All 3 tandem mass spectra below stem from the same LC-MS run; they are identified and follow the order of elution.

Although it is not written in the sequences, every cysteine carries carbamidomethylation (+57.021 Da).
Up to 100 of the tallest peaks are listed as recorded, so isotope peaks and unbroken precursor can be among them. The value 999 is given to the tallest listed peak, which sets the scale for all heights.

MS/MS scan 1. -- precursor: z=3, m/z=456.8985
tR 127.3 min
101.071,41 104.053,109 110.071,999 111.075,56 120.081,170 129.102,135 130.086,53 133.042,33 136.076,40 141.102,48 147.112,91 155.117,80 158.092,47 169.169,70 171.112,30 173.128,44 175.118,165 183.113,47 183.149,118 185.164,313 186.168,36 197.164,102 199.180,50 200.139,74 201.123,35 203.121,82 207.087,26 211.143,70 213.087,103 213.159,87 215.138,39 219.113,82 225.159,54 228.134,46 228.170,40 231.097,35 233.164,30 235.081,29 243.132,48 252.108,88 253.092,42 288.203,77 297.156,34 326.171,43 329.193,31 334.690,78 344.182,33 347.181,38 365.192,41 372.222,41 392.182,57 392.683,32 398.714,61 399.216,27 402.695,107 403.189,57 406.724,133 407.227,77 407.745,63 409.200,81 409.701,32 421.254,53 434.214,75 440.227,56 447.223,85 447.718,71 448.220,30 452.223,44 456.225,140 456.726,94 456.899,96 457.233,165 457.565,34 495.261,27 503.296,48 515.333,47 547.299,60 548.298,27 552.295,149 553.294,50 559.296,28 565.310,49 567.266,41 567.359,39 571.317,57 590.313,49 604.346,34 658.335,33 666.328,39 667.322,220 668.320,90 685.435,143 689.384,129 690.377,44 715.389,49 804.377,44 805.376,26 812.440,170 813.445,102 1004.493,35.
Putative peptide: HNLSLHDMFVR
Match probability: 0.99
Assignments: 104.053 Imm-M, 110.071 Imm-H, 111.075 Imm-H 13C, 120.081 Imm-F, 158.092 y1-NH3, 175.118 y1, 235.081 b2-NH3, 252.108 b2, 347.181 b3-H2O, 365.192 b3, 402.695 y6++, 409.200 b7++, 409.701 b7++ 13C, 421.254 y3, 434.214 b4-H2O, 452.223 b4, 456.899 p+++, 547.299 b5-H2O, 548.298 b5-H2O 13C, 552.295 y4, 553.294 y4 13C, 559.296 y9++, 565.310 b5, 667.322 y5, 668.320 y5 13C, 804.377 y6, 805.376 y6 13C, 1004.493 y8

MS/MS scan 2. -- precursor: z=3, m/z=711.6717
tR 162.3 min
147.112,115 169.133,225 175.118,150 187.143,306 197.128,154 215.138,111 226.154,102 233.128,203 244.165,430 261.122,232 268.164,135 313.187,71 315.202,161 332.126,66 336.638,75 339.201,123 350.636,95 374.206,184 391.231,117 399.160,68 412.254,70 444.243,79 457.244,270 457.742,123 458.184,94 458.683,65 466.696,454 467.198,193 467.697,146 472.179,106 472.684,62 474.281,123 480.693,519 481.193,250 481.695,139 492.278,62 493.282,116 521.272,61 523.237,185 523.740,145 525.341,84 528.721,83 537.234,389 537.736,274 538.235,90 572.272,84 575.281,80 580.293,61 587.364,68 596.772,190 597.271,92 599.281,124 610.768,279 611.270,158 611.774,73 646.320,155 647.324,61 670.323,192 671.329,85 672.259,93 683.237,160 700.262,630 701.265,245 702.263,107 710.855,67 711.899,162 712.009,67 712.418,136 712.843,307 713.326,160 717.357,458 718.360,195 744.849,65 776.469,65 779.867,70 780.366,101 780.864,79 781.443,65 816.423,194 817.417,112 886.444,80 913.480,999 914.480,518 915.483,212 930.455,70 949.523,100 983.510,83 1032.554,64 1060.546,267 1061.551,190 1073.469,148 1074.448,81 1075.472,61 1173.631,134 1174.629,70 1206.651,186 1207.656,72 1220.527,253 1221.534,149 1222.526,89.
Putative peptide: KCCNHPYLFPVAAMEAPK
Match probability: 0.99
Assignments: 147.112 y1, 169.133 internal-PV-CO, 197.128 internal-PV, 226.154 y2-H2O, 233.128 internal-PY-CO, 244.165 y2, 261.122 internal-PY, 268.164 internal-PVA, 315.202 y3, 332.126 internal-AME, 339.201 internal-PVAA, 350.636 b5++, 374.206 internal-PYL, 399.160 b6++, 444.243 y4, 457.244 y9++, 457.742 y9++ 13C, 472.179 b7-NH3++, 472.684 b7-NH3++ 13C, 480.693 b7++, 481.193 b7++ 13C, 481.695 b7++ 13C2, 521.272 internal-PYLF, 528.721 b8-NH3++, 537.234 b8++, 537.736 b8++ 13C, 538.235 b8++ 13C2, 575.281 y5, 599.281 internal-PVAAME, 610.768 b9++, 611.270 b9++ 13C, 611.774 b9++ 13C2, 646.320 y6, 647.324 y6 13C, 683.237 b5-NH3, 700.262 b5, 701.265 b5 13C, 702.263 b5 13C2, 717.357 y7, 718.360 y7 13C, 779.867 b13++, 780.366 b13++ 13C, 780.864 b13++ 13C2, 816.423 y8, 913.480 y9, 914.480 y9 13C, 915.483 y9 13C2, 1060.546 y10, 1061.551 y10 13C, 1073.469 b8, 1173.631 y11, 1174.629 y11 13C, 1220.527 b9, 1221.534 b9 13C

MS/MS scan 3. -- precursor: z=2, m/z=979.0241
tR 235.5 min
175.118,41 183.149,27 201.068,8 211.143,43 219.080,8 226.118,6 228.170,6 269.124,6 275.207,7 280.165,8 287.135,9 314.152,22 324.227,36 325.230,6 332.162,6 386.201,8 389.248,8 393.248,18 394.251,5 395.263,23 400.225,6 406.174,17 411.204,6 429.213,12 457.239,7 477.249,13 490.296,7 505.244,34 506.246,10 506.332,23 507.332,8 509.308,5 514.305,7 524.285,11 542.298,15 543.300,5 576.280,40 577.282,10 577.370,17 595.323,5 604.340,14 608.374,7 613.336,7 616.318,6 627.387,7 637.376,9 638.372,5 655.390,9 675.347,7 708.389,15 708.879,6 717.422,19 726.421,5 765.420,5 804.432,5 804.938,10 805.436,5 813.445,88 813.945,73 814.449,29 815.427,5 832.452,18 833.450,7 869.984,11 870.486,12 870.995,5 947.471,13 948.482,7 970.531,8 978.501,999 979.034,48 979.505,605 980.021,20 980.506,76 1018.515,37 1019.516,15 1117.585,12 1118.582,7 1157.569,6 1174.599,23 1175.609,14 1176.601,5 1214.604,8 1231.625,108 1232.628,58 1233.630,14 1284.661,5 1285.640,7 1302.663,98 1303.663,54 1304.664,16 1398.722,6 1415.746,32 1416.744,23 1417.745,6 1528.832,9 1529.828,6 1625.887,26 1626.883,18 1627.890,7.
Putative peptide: MSLPLLAGGVADDINTNKK
Match probability: 0.99
Assignments: 183.149 internal-LP-CO, 201.068 b2-H2O, 211.143 internal-LP, 219.080 b2, 275.207 y2, 314.152 b3-H2O, 324.227 internal-LPL, 325.230 internal-LPL 13C, 332.162 b3, 389.248 y3, 395.263 internal-PLLA, 411.204 b4-H2O, 429.213 b4, 490.296 y4, 509.308 internal-PLLAGG, 514.305 a5, 524.285 b5-H2O, 542.298 b5, 543.300 b5 13C, 604.340 y5, 616.318 y12++, 627.387 a6, 637.376 b6-H2O, 655.390 b6, 717.422 y6, 726.421 b7, 765.420 b8-H2O, 804.432 y16-H2O++, 804.938 y16-NH3++, 805.436 y16-NH3++ 13C, 813.445 y16++, 813.945 y16++ 13C, 814.449 y16++ 13C2, 815.427 y7-NH3, 832.452 y7, 833.450 y7 13C, 869.984 y17++, 870.486 y17++ 13C, 870.995 y17++ 13C2, 947.471 y8, 948.482 y8 13C, 1018.515 y9, 1019.516 y9 13C, 1117.585 y10, 1118.582 y10 13C, 1157.569 y11-NH3, 1174.599 y11, 1175.609 y11 13C, 1214.604 y12-NH3, 1231.625 y12, 1232.628 y12 13C, 1233.630 y12 13C2, 1284.661 y13-H2O, 1285.640 y13-NH3, 1302.663 y13, 1303.663 y13 13C, 1304.664 y13 13C2, 1398.722 y14-NH3, 1415.746 y14, 1416.744 y14 13C, 1417.745 y14 13C2, 1528.832 y15, 1529.828 y15 13C, 1625.887 y16, 1626.883 y16 13C, 1627.890 y16 13C2

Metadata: The sample was prepared from Homo sapiens. Sample conditions: strain: K562; treatment: none (nuclear proteome); extract: nuclear extract, FASP digest; method: label-free, SAX fractionation; fraction: SAX pH 11. The protease used was trypsin. The spectra were recorded with HCD fragmentation.